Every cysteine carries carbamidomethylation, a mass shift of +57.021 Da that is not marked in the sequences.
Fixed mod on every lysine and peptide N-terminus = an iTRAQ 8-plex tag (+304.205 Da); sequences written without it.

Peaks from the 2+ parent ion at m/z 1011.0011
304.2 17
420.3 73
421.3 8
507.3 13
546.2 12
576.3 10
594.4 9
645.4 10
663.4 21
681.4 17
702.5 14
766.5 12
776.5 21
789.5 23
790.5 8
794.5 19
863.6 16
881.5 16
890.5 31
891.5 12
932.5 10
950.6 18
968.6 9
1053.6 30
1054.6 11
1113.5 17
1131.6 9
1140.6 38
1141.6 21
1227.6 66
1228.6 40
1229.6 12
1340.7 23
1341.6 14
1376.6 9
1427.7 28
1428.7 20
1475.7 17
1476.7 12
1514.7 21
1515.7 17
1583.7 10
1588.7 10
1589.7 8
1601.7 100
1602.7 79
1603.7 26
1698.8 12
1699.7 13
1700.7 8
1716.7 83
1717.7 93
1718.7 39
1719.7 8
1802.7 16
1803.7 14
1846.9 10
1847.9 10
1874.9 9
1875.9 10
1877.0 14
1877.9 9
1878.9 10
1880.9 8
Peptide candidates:
1. DSSSLSSYTSGVLEER [99%]
Mods: only the fixed ones
Molecular formula: C77[13C]7H137N22[15N]O34
Monoisotopic mass: 2019.9903 Da
Explained intensity: 71%
Bond coverage: 15 of 15
Protein match: CDC42 effector protein (Rho GTPase binding) 4 (Predicted), isoform CRA_a (Cdc42ep4, A0A8I5Y758)
Neutral mass: 2019.988 Da
Fragment assignments: 304.2 (y2); 546.2 (y4); 645.4 (y5); 702.5 (y6); 789.5 (y7); 890.5 (y8); 1053.6 (y9); 1140.6 (y10); 1227.6 (y11); 1340.7 (y12); 1427.7 (y13); 1514.7 (y14); 1601.7 (y15); 420.3 (b1); 507.3 (b2); 594.4 (b3); 681.4 (b4); 794.5 (b5); 881.5 (b6); 968.6 (b7); 1131.6 (b8); 1376.6 (b11); 1475.7 (b12); 1588.7 (b13); 1846.9 (b15); 576.3 (b3-H2O); 663.4 (b4-H2O); 776.5 (b5-H2O); 863.6 (b6-H2O); 950.6 (b7-H2O); 1113.5 (b8-H2O); 766.5 (a5); 421.3 (b1 iso1); 790.5 (y7 iso1); 891.5 (y8 iso1); 1054.6 (y9 iso1); 1141.6 (y10 iso1); 1228.6 (y11 iso1); 1341.6 (y12 iso1); 1428.7 (y13 iso1); 1476.7 (b12 iso1); 1515.7 (y14 iso1); 1589.7 (b13 iso1); 1602.7 (y15 iso1); 1847.9 (b15 iso1)

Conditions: The sample under study is from Rattus rattus. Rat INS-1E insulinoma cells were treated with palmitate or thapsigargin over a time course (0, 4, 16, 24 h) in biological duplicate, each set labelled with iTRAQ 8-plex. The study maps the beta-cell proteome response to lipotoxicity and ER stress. Conditions of this sample: material: INS-1E insulinoma cells; strain: INS-1E. Cleaved with trypsin. Data were collected with CID fragmentation on LTQ Orbitrap Velos. Low-resolution MS/MS; allow 0.5 m/z on fragment masses.